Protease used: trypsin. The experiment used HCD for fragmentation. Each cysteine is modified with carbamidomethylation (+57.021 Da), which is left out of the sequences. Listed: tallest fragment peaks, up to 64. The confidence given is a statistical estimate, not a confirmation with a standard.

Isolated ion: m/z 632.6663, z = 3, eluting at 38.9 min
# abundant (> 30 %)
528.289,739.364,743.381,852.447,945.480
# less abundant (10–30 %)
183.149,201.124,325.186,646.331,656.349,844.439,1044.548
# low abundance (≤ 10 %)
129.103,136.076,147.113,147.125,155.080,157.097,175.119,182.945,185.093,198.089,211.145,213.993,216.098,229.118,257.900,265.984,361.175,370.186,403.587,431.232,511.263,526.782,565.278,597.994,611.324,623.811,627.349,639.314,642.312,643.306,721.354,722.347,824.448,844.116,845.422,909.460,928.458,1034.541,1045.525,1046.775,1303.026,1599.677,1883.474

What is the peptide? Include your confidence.
PINPTSQ[Deamidated]IVTTSQPQQR (probable, 95%)

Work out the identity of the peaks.
528.289 is y(4), 739.364 is b(7), 945.480 is y(8), 852.447 is b(8), 743.381 is y(6), 844.439 is y(7), 325.186 is b(3), 656.349 is y(5), 183.149 is a(2), 201.124 is int VT, 1044.548 is y(9), 211.145 is b(2), 175.119 is y(1), 721.354 is b(7)-H2O, 928.458 is y(8)-NH3, 216.098 is int SQ, 511.263 is y(4)-NH3, 824.448 is a(8), 431.232 is y(3), 198.089 is int SQ-H2O

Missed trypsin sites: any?
No site was missed.

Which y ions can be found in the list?
y1, y3, y4, y5, y6, y7, y8 and y9.

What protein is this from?
Protein lin-54 homolog (LIN54, Q6MZP7), residues 419 to 435.